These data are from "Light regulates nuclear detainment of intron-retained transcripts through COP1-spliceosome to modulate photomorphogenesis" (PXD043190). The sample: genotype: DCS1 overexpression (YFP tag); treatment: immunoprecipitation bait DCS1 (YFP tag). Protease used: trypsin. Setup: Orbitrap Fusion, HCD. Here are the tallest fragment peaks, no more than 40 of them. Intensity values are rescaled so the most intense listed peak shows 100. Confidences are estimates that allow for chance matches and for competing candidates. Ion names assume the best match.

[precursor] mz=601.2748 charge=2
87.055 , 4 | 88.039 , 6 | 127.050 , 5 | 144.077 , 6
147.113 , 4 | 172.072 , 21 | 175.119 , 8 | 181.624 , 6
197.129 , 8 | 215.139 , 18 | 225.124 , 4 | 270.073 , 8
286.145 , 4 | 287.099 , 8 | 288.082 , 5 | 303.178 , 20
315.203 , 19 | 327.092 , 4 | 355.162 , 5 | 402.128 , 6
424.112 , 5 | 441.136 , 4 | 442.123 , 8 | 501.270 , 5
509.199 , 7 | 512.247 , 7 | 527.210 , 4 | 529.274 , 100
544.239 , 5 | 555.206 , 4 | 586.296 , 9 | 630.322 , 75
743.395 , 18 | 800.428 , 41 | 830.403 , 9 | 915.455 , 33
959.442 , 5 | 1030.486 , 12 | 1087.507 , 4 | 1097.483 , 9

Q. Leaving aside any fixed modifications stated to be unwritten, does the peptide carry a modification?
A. No reportable modification.

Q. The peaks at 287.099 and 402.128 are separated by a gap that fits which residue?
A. The observed gap, 115.029, agrees with the residue mass of aspartate (D), 115.027.

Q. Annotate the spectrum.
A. 175.12: y1, 303.18: y2, 529.27: y4, 630.32: y5, 800.43: y7, 915.46: y8, 1030.49: y9, 1087.51: y10, 172.07: b2, 287.10: b3, 402.13: b4, 512.25: y4-NH3, 270.07: b3-NH3, 441.14: b5-H2O, 442.12: b5-NH3, 555.21: b6-NH3, 87.06: a1, 144.08: a2, 197.13: internal LT-H2O, 215.14: internal LT, 288.08: internal GDD, 355.16: internal PEQ, 88.04: imm(D)

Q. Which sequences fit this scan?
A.
#1 NGDDGLTPEQR, very high, 99%

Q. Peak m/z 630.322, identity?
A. That peak, m/z 630.322, is y5: the last 5 residues (TPEQR), charge 1+.